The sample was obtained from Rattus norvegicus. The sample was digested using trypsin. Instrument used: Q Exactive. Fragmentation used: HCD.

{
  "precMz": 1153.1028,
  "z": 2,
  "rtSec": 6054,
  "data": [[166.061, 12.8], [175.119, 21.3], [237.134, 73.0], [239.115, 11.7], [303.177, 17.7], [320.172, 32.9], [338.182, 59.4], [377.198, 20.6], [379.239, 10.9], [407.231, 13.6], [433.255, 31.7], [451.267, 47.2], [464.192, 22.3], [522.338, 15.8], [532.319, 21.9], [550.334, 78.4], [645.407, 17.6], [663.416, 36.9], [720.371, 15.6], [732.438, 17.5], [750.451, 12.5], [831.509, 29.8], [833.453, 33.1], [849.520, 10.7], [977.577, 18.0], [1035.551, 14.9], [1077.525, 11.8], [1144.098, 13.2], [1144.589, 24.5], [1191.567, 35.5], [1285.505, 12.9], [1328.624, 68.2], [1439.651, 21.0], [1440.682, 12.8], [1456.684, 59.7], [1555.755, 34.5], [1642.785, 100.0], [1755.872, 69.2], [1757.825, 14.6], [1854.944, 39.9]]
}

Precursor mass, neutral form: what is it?
Taking the proton mass 1.00728 off the m/z and then multiplying by 2 gives 2304.191 Da.

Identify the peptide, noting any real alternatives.
VHTIVISVQHNEDITLEAMR, probability 0.98

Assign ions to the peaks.
175.119: y1
237.134: b2
239.115: int HT
320.172: b3-H2O
338.182: b3
377.198: y3
433.255: b4-H2O
451.267: b4
522.338: a5
532.319: b5-H2O
550.334: b5
645.407: b6-H2O
663.416: b6
720.371: y6
732.438: b7-H2O
750.451: b7
831.509: b8-H2O
833.453: y7
849.520: b8
977.577: b9
1077.525: y9
1144.098: precursor-H2O^2+
1144.589: precursor-NH3^2+
1191.567: y10
1328.624: y11
1439.651: y12-NH3
1456.684: y12
1555.755: y13
1642.785: y14
1755.872: y15
1854.944: y16

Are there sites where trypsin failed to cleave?
Missed cleavages: none.

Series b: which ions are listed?
b2, b3, b4, b5, b6, b7, b8 and b9.

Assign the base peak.
m/z 1642.785 is identified as y14, representing the last 14 residues (SVQHNEDITLEAMR), charge 1+.

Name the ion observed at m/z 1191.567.
At m/z 1191.567: y10, corresponding to the last 10 residues (NEDITLEAMR), charge 1+.